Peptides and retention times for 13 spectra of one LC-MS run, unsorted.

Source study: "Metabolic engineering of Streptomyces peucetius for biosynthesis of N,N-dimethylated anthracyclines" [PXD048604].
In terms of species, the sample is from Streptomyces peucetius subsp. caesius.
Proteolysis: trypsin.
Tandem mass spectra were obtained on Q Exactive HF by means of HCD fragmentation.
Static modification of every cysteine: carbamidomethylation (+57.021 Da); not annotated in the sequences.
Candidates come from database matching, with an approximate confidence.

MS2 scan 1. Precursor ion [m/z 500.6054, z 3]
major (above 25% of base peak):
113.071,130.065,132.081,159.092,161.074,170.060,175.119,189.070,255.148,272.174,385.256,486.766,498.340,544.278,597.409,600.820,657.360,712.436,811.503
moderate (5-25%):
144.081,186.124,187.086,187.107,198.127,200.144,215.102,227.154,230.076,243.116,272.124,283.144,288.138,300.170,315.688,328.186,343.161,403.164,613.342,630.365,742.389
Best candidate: WLLDNVEGLRER
Estimated probability: 99%
Annotated peaks: 175.119 is y1, 630.365 is y5, 315.688 is y5^2, 486.766 is y8^2, 544.278 is y9^2, 600.820 is y10^2, 657.360 is y11^2, 300.170 is b2, 613.342 is y5-17, 742.389 is y6-17, 272.174 is a2, 385.256 is a3, 343.161 is int LDN, 159.092 is imm(W)
Eluted at 51.2 min

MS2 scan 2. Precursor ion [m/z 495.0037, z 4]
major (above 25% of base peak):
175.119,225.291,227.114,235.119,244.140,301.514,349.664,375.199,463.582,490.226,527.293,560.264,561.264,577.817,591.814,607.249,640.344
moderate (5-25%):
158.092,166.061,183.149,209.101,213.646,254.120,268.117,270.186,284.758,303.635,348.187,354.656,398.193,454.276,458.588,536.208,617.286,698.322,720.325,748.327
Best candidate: SRPIINTRDEPHADAER
Estimated probability: 99%
Annotated peaks: 175.119 is y1, 375.199 is y3, 490.226 is y4, 561.264 is y5, 698.322 is y6, 349.664 is y6^2, 398.193 is y7^2, 244.140 is b2, 454.276 is b4, 527.293 is b9^2, 591.814 is b10^2, 640.344 is b11^2, 158.092 is y1-17, 227.114 is b2-17, 209.101 is int HA, 235.119 is int PH
Eluted at 21.8 min

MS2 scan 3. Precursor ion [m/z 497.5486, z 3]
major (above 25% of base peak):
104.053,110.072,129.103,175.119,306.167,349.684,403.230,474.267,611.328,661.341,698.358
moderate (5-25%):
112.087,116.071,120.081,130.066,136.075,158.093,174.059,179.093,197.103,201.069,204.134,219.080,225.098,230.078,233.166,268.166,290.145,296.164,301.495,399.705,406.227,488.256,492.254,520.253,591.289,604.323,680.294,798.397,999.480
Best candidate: MDNMSNHGSGWVR
Estimated probability: 99%
Annotated peaks: 175.119 is y1, 604.323 is y5, 661.341 is y6, 798.397 is y7, 399.705 is y7^2, 999.480 is y9, 680.294 is y12^2, 158.093 is y1-17, 219.080 is a2, 104.053 is imm(M), 110.072 is imm(H), 112.087 is imm(R-17)
Eluted at 28.0 min

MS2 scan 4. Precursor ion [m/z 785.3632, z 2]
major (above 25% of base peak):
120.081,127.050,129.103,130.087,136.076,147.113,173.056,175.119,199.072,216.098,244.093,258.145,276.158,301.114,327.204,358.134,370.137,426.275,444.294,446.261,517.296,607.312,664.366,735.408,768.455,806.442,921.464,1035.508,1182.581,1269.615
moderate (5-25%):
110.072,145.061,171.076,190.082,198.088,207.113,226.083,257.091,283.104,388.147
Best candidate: GDQSFNDAAFAGLEK
Estimated probability: 99%
Annotated peaks: 147.113 is y1, 276.158 is y2, 446.261 is y4, 517.296 is y5, 664.366 is y6, 735.408 is y7, 806.442 is y8, 921.464 is y9, 1035.508 is y10, 1182.581 is y11, 1269.615 is y12, 173.056 is b2, 301.114 is b3, 388.147 is b4, 129.103 is y1-18, 130.087 is y1-17, 258.145 is y2-18, 283.104 is b3-18, 370.137 is b4-18, 145.061 is a2, 198.088 is int QS-18, 216.098 is int QS, 244.093 is int DQ, 120.081 is imm(F)
Eluted at 45.3 min

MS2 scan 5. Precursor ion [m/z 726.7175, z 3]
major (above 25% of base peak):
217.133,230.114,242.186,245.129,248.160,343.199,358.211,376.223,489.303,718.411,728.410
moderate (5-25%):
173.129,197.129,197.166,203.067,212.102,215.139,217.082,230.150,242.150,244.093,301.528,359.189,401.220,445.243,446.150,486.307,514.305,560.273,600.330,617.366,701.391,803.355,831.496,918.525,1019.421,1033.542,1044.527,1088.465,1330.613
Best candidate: IKPFISDQDTDSITQLQTK
Estimated probability: 99%
Annotated peaks: 248.160 is y2, 376.223 is y3, 489.303 is y4, 617.366 is y5, 718.411 is y6, 831.496 is y7, 918.525 is y8, 1033.542 is y9, 242.186 is b2, 486.307 is b4, 1044.527 is b9, 230.150 is y2-18, 358.211 is y3-18, 359.189 is y3-17, 600.330 is y5-17, 701.391 is y6-17, 1330.613 is b12-17, 197.129 is int IT-18, 203.067 is int SD, 212.102 is int TQ-18, 215.139 is int IT, 217.082 is int DT, 217.133 is int PF-28, 230.114 is int TQ, 242.150 is int QL, 244.093 is int DQ, 245.129 is int PF, 343.199 is int ITQ, 445.243 is int PFIS, 446.150 is int SDQD, 560.273 is int PFISD
Eluted at 44.5 min

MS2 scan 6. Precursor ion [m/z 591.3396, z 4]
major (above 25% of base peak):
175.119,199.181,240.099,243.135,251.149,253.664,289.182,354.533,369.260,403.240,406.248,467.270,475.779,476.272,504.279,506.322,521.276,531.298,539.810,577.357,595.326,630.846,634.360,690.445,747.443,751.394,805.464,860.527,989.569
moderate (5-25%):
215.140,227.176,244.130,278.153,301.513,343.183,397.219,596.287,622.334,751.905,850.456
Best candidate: RVLHALDQQQAIELLLDKMK
Estimated probability: 99%
Annotated peaks: 278.153 is y2, 406.248 is y3, 521.276 is y4, 634.360 is y5, 747.443 is y6, 860.527 is y7, 989.569 is y8, 369.260 is b3, 506.322 is b4, 253.664 is b4^2, 577.357 is b5, 289.182 is b5^2, 690.445 is b6, 805.464 is b7, 403.240 is b7^2, 467.270 is b8^2, 531.298 is b9^2, 354.533 is b9^3, 595.326 is b10^2, 397.219 is b10^3, 630.846 is b11^2, 751.905 is b13^2, 622.334 is b11-17^2, 199.181 is int LL-28, 215.140 is int IE-28, 227.176 is int LL, 243.135 is int IE, 244.130 is int DK, 251.149 is int LH
Eluted at 57.9 min

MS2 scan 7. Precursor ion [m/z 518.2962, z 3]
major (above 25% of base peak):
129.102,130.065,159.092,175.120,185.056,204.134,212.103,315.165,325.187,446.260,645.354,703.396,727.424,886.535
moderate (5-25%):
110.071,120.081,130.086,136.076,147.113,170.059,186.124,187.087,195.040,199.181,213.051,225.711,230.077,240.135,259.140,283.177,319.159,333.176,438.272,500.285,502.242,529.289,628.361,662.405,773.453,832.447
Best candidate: DNPNLIIKGGVLDGK
Estimated probability: 99%
Annotated peaks: 147.113 is y1, 204.134 is y2, 319.159 is y3, 645.354 is y7, 773.453 is y8, 886.535 is y9, 662.405 is y13^2, 230.077 is b2, 129.102 is y1-18, 130.086 is y1-17, 186.124 is y2-18, 213.051 is b2-17, 325.187 is int PNL, 438.272 is int PNLI
Eluted at 42.7 min

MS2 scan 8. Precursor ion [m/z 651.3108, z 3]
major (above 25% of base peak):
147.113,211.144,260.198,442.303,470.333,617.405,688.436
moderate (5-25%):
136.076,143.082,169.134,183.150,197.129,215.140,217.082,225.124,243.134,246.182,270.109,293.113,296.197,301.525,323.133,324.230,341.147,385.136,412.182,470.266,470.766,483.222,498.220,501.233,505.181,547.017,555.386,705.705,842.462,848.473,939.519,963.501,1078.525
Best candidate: AAEGTAMELDDCAFPLLK
Estimated probability: 99%
Annotated peaks: 147.113 is y1, 260.198 is y2, 470.333 is y4, 617.405 is y5, 688.436 is y6, 848.473 is y7, 963.501 is y8, 1078.525 is y9, 143.082 is b2, 501.233 is b6, 412.182 is b5-18, 483.222 is b6-18, 324.230 is int PLL
Likely interfering peptide: ELLSEYEFPGDDLPVVK/3 at m/z 650.67, with 243.134 is b2, 246.182 is y2, 442.303 is y4, 555.386 is y5, 842.462 is y8, 939.519 is y9
Eluted at 61.2 min

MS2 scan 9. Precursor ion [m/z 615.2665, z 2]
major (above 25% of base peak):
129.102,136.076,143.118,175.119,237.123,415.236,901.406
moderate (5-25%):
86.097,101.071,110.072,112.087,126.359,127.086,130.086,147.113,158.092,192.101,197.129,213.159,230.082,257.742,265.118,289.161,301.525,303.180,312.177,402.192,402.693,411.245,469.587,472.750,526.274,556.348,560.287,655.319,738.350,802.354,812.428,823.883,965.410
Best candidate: TYYM(ox)EDVHR
Estimated probability: 99%
Annotated peaks: 175.119 is y1, 312.177 is y2, 411.245 is y3, 526.274 is y4, 655.319 is y5, 802.354 is y6, 965.410 is y7, 265.118 is b2, 158.092 is y1-17, 738.350 is y6-64, 237.123 is a2, 110.072 is imm(H), 112.087 is imm(R-17), 136.076 is imm(Y)
Eluted at 21.2 min

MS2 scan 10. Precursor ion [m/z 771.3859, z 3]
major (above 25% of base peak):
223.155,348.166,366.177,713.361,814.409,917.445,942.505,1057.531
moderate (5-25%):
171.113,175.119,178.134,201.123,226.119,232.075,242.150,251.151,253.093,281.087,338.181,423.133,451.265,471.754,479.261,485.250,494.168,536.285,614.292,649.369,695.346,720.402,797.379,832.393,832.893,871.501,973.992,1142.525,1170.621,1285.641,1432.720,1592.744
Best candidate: IDHIGIACFDLDKTVEFYR
Estimated probability: 99%
Annotated peaks: 175.119 is y1, 338.181 is y2, 485.250 is y3, 614.292 is y4, 713.361 is y5, 814.409 is y6, 942.505 is y7, 471.754 is y7^2, 1057.531 is y8, 1170.621 is y9, 1285.641 is y10, 1432.720 is y11, 1592.744 is y12, 832.393 is y13^2, 917.445 is y15^2, 973.992 is y16^2, 366.177 is b3, 479.261 is b4, 536.285 is b5, 649.369 is b6, 720.402 is b7, 1142.525 is b10, 695.346 is y5-18, 797.379 is y6-17, 348.166 is b3-18, 201.123 is a2, 451.265 is a4, 171.113 is int IG, 223.155 is int HI-28, 232.075 is int AC, 242.150 is int GIA, 251.151 is int HI, 253.093 is int DH, 423.133 is int CFD, 494.168 is int ACFD, 832.893 is y13^2 13C
Eluted at 58.1 min

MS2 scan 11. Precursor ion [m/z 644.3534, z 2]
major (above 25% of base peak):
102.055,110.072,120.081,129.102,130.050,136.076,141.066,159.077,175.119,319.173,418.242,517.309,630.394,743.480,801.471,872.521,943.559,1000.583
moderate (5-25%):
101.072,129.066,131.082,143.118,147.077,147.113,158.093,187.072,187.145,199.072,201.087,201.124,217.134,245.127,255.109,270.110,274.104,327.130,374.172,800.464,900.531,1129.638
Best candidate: ASEGAELLVVGSR
Estimated probability: 99%
Annotated peaks: 175.119 is y1, 319.173 is y3, 418.242 is y4, 517.309 is y5, 630.394 is y6, 743.480 is y7, 872.521 is y8, 943.559 is y9, 1000.583 is y10, 159.077 is b2, 158.093 is y1-17, 245.127 is y2-17, 141.066 is b2-18, 270.110 is b3-18, 327.130 is b4-18, 131.082 is a2, 101.072 is int GA-28, 129.066 is int GA, 187.072 is int EG, 201.087 is int AE, 274.104 is int SEG, 102.055 is imm(E)
Eluted at 41.9 min

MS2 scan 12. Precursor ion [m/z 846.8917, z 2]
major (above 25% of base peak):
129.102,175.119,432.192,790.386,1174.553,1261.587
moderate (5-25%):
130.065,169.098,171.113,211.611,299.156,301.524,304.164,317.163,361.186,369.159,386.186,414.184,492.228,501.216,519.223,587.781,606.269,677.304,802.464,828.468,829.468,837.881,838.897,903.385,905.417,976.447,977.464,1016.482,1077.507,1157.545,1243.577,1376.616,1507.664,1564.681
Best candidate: KGMDSPTADIANMGER
Estimated probability: 99%
Annotated peaks: 175.119 is y1, 304.164 is y2, 361.186 is y3, 492.228 is y4, 606.269 is y5, 677.304 is y6, 790.386 is y7, 905.417 is y8, 976.447 is y9, 1077.507 is y10, 1174.553 is y11, 587.781 is y11^2, 1261.587 is y12, 1376.616 is y13, 1507.664 is y14, 1564.681 is y15, 317.163 is b3, 432.192 is b4, 519.223 is b5, 903.385 is b9, 1016.482 is b10, 1157.545 is y11-17, 1243.577 is y12-18, 169.098 is b2-17, 299.156 is b3-18, 414.184 is b4-18, 501.216 is b5-18, 837.881 is precursor-18^2
Eluted at 35.1 min

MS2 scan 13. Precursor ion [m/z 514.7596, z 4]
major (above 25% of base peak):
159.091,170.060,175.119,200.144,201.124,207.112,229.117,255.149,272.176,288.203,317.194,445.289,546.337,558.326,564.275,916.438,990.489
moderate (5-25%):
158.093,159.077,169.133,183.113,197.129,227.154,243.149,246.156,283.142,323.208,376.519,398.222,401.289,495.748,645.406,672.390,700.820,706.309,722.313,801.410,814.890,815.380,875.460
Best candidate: WLKDIDASHDDDVTKAAR
Estimated probability: 99%
Annotated peaks: 175.119 is y1, 246.156 is y2, 317.194 is y3, 445.289 is y4, 546.337 is y5, 645.406 is y6, 323.208 is y6^2, 875.460 is y8, 990.489 is y9, 495.748 is y9^2, 564.275 is y10^2, 376.519 is y10^3, 700.820 is y13^2, 706.309 is b12^2, 158.093 is y1-17, 272.176 is a2, 159.077 is int AS, 183.113 is int VT-18, 201.124 is int VT, 229.117 is int DI, 159.091 is imm(W)
Eluted at 31.5 min